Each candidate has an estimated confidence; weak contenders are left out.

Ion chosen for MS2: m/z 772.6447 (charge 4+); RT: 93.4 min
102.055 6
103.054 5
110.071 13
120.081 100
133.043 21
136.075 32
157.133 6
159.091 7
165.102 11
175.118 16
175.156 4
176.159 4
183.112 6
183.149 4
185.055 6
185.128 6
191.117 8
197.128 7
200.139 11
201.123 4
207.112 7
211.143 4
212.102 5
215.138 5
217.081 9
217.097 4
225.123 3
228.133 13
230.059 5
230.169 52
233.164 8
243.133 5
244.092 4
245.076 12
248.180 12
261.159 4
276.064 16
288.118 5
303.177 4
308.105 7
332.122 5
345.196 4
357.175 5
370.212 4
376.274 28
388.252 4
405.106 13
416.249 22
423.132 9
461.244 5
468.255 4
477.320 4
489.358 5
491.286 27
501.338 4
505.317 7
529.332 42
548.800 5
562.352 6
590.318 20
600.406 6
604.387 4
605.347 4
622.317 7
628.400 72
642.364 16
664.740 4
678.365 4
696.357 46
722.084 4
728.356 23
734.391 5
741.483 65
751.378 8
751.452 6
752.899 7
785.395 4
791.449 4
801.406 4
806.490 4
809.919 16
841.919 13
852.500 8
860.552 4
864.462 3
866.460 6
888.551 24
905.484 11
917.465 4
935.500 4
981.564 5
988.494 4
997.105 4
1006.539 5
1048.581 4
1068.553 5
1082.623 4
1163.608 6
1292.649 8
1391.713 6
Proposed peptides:
#1 (tmt)-WLVLFC(cam)DEINLPDM(ox)DK(tmt)YGTQR: 99%
PTMs: a TMT 6/10/11-plex tag on the N-terminus, carbamidomethylation on C6, oxidation on M14 and a TMT 6/10/11-plex tag on K16
Intensity explained: 71%
Cleavages seen: 16 of 20
Protein's organism: Mus musculus
Measured neutral mass: 3086.550 Da
Order not shown by the fragments: N10-L11, P12-D13, K16-Y17, G18-T19
Fragment matches: y1 175.118, y2 303.177, y4 461.244, y6 981.564, y6^2+ 491.286, y7^2+ 548.800, y8^2+ 622.317, y10^2+ 728.356, y12^2+ 841.919, b1 416.249, b2 529.332, b3 628.400, b4 741.483, b5 888.551, b6 1048.581, b7 1163.608, b8 1292.649, y8-CH4SO^2+ 590.318, y10-CH4SO 1391.713, y10-CH4SO^2+ 696.357, y12-CH4SO^2+ 809.919, a1 388.252, a2 501.338, a3 600.406, a5 860.552, int LP-CO 183.149, int IN-CO 200.139, int LP 211.143, int EI-CO 215.138, int DE-CO 217.081, int EI-H2O 225.123, int IN 228.133, int LF-CO 233.164, int EI 243.133, int DE 245.076, int LF 261.159, int C(cam)D 276.064, int FC(cam) 308.105, int EIN 357.175, int C(cam)DE 405.106, int FC(cam)D 423.132, imm. E 102.055, imm. F 120.081, imm. C(cam) 133.043, imm. Y 136.075, imm. W 159.091, whole tag 230.169

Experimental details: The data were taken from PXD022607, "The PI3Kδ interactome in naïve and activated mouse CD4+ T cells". The sample was prepared from Mus musculus. Sample conditions: material: CD4+ T cell blasts; extract: streptavidin affinity purification; mixed: p110δ-AviTag vs control pull-down, unstimulated vs TCR-stimulated. Cleaved with trypsin. MS instrument: Q Exactive Plus | fragmentation: HCD.